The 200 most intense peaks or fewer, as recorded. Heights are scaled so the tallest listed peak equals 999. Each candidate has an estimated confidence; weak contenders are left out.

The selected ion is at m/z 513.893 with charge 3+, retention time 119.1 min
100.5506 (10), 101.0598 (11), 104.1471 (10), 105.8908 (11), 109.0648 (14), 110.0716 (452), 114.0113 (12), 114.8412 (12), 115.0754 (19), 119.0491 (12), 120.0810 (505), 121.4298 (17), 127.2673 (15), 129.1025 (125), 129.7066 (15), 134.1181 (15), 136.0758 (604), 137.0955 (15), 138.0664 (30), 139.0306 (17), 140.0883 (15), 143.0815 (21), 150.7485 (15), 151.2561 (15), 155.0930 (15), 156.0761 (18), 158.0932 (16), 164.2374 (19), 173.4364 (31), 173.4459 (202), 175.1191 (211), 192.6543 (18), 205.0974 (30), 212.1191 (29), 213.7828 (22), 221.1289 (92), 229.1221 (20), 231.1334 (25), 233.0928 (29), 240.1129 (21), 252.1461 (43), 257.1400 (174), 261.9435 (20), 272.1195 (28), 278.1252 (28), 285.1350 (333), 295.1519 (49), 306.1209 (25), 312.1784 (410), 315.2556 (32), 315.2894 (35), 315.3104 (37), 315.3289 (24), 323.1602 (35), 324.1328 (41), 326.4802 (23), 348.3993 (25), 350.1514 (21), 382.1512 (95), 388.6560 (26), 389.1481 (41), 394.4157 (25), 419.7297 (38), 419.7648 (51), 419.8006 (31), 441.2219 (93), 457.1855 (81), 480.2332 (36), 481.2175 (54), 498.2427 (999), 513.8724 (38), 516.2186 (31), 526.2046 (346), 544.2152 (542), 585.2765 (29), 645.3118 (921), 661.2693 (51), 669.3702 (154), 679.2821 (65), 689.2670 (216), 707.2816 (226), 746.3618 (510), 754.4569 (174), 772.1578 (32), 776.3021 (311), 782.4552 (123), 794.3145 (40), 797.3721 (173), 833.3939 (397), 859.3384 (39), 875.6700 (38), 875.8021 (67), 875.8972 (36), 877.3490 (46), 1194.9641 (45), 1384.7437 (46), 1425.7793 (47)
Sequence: HFDGSYSTFGEHR, near certain, 99%
Modified residues: none; Chemical formula: C68H90N20O22; Intensity explained: 76%; Cleavages seen: 10 of 12; From protein: Alpha-2-macroglobulin (A2M, Q7SIH1); Protein positions: 1057-1069; Observed mass: 1538.657 Da; Stretches of unproven order: H1-F2, D3-G4
What each peak is: imm. H at 110.07; imm. F at 120.08; imm. Y at 136.08; y1-17 at 158.09; y1 at 175.12; FG internal at 205.10; a2 at 257.14; b2 at 285.14; y2-17 at 295.15; GEH-18 internal at 306.12; y2 at 312.18; y5^2 at 323.16; GEH internal at 324.13; b3-18 at 382.15; b7-18^2 at 388.66; y3 at 441.22; b4 at 457.19; y4-18 at 480.23; y4-17 at 481.22; y4 at 498.24; a5 at 516.22; b5-18 at 526.20; b5 at 544.22; y5 at 645.31; a6 at 679.28; b6-18 at 689.27; b6 at 707.28; y6 at 746.36; b7-18 at 776.30; b7 at 794.31; y7 at 833.39; b8-18 at 877.35

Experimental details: The origin of the sample is Homo sapiens. The peptides under study were measured in the absence of a protease digestion step. The instrument was Orbitrap Fusion.